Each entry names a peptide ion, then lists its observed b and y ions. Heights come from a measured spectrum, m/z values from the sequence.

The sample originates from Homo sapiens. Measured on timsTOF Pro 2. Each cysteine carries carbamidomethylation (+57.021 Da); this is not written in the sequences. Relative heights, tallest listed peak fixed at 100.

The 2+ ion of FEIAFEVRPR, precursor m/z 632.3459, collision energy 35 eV
272.172,44% y_2
277.118,61% b_2
390.202,89% b_3
428.273,33% y_3
461.239,64% b_4
527.341,67% y_4
656.384,80% y_5
803.452,100% y_6
874.489,73% y_7
987.573,55% y_8
992.520,12% b_8
1116.616,60% y_9

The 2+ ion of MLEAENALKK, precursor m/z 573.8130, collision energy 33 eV
275.208,100% y_2
388.292,25% y_3
445.212,11% b_4
459.329,76% y_4
573.372,35% y_5
702.414,12% y_6
759.334,25% b_7
773.452,25% y_7
902.494,63% y_8
1015.578,40% y_9

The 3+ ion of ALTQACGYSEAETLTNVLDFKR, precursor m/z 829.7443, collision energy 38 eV
565.309,100% y_4
645.302,59% b_6
668.367,34% y_11++
703.886,35% y_12++
777.462,84% y_6
891.505,10% y_7
992.552,53% y_8
1001.981,24% y_17++
1037.499,48% y_18++
1101.528,11% y_19++
1152.052,25% y_20++

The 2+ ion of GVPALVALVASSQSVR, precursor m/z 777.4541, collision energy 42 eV
361.219,33% y_3
438.271,42% b_5
489.278,45% y_4
537.340,19% b_6
576.310,87% y_5
608.377,58% b_7
663.342,44% y_6
721.461,33% b_8
734.379,80% y_7
820.529,26% b_9
833.448,100% y_8
891.566,21% b_10
946.532,9% y_9
1017.569,63% y_10
1116.637,69% y_11
1229.721,24% y_12
1300.758,27% y_13
1397.811,9% y_14

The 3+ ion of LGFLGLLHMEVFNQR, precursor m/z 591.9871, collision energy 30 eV
530.753,64% y_8++
587.295,27% y_9++
643.837,100% y_10++
663.357,27% y_5
672.348,56% y_11++
728.890,34% y_12++
792.400,25% y_6
923.440,47% y_7

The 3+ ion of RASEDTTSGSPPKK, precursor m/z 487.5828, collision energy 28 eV
350.703,67% y_7++
444.220,72% b_4
469.313,57% y_4
556.345,59% y_5
559.247,100% b_5
613.367,32% y_6
617.302,70% y_12++
660.295,29% b_6
700.399,30% y_7
761.342,37% b_7
801.446,13% y_8

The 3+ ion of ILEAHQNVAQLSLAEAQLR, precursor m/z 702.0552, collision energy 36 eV
227.175,8% b_2
288.203,5% y_2
356.218,9% b_3
400.735,3% y_7++
403.711,12% b_7++
416.262,13% y_3
427.255,1% b_4
444.251,1% y_8++
453.246,34% b_8++
487.299,32% y_4
488.764,16% b_9++
552.793,14% b_10++
564.314,9% b_5
600.341,6% y_11++
609.336,13% b_11++
616.341,53% y_5
652.852,9% b_12++
687.378,100% y_6
692.373,9% b_6
709.394,5% b_13++
744.912,2% b_14++
800.462,28% y_7
806.416,25% b_7
839.455,6% y_15++
874.974,6% y_16++
887.495,63% y_8
905.484,15% b_8
939.495,11% y_17++
976.521,26% b_9
996.037,6% y_18++
1000.579,16% y_9
1104.580,14% b_10
1128.637,13% y_10
1199.674,10% y_11
1217.664,5% b_11
1298.743,4% y_12
1304.696,4% b_12
1412.786,5% y_13
1417.780,3% b_13
1540.844,1% y_14

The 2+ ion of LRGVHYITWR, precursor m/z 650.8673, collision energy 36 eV
361.198,45% y_2
426.282,100% b_4
462.246,15% y_3
563.341,80% b_5
726.405,71% b_6
738.393,32% y_5
839.489,76% b_7
875.452,56% y_6
940.536,17% b_8
1031.542,33% y_8